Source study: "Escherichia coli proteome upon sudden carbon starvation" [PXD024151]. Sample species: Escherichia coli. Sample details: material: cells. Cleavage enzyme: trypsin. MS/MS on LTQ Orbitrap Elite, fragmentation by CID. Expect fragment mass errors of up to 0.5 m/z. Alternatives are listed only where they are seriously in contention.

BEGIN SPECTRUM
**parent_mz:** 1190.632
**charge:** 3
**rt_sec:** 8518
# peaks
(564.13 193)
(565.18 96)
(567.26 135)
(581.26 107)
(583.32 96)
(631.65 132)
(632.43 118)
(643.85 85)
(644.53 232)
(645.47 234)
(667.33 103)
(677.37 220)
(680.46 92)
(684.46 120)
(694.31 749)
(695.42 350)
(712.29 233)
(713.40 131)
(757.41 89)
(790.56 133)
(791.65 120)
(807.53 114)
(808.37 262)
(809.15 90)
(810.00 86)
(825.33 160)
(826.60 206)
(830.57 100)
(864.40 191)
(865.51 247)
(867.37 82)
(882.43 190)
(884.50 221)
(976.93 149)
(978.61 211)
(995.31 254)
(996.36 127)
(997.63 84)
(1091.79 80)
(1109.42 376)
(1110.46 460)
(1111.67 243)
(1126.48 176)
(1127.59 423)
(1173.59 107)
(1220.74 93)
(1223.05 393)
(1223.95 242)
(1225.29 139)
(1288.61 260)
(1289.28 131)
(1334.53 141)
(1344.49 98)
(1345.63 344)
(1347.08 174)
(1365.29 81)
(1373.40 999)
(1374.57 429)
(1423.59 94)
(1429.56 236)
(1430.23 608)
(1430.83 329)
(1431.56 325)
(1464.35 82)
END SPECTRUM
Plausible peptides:
  ELQNNILGLMPQAILSSEHGSLNPQQLPETAVK	high
Mods: none
Formula: C155H257N43O51S
Cleavages seen: 8 of 32
From protein: Lipoprotein-releasing system transmembrane protein LolC (lolC, P0ADC5)
Protein positions: 54-86
Species: Escherichia coli
Neutral mass: 3568.874 Da
Order not shown by the fragments: E1-I6, P11-L22, P24-Q26, L27-K33
Marked peaks: 757.41 [y7], 1110.46 [y10], 1223.05 [y23++], 1288.61 [y24++], 1373.40 [y26++], 1430.23 [y27++], 712.29 [b6], 825.33 [b7], 882.43 [b8], 1126.48 [b10], 1173.59 [b22++], 867.37 [y8-H2O], 581.26 [b5-H2O], 694.31 [b6-H2O], 808.37 [b7-NH3], 864.40 [b8-H2O], 695.42 [b6-H2O iso1], 713.40 [b6 iso1]